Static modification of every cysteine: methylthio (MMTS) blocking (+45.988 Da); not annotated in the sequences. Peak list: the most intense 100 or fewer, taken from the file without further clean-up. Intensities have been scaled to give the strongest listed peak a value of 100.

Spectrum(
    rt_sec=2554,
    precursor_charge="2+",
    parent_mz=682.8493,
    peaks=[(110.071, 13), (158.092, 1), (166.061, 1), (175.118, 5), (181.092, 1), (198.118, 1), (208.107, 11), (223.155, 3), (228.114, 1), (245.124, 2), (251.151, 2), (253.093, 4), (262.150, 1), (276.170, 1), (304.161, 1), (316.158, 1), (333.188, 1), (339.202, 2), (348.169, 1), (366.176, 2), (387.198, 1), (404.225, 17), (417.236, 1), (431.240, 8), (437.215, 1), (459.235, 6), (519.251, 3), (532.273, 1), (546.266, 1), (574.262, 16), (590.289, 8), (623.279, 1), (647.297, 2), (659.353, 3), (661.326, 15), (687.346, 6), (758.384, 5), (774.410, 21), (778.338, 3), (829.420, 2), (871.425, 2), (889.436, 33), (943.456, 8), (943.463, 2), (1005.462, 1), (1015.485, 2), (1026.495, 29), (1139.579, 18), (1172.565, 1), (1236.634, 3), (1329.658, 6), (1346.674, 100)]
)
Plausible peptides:
#1 QPLHDLAADAASR: confident
Modifications: none
Elemental formula: C57H93N19O20
Explained intensity: 63%
Bond coverage: 12 of 12
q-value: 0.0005
Neutral mass: 1363.684 Da
Residues whose order the peaks leave open: none
What each peak is:
- 110.071: H immonium
- 158.092: y1-NH3
- 175.118: y1
- 208.107: b2-H2O
- 223.155: int LH-CO
- 245.124: y2-NH3
- 251.151: int LH
- 253.093: int HD
- 262.150: y2
- 316.158: y3-NH3
- 333.188: y3
- 339.202: b3
- 366.176: int LHD
- 387.198: y4-NH3
- 404.225: y4
- 437.215: int HDLA
- 459.235: b4-NH3
- 519.251: y5
- 574.262: b5-NH3
- 590.289: y6
- 661.326: y7
- 687.346: b6-NH3
- 758.384: b7-NH3
- 774.410: y8
- 829.420: b8-NH3
- 871.425: y9-H2O
- 889.436: y9
- 943.463: b9-H2O
- 1015.485: b10-NH3
- 1026.495: y10
- 1139.579: y11
- 1172.565: b12-H2O
- 1236.634: y12

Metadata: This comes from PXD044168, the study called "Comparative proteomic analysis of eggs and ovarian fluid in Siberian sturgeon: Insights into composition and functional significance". The sample was prepared from Acipenser baerii. The digestion used trypsin. MS used: Orbitrap Exploris 480.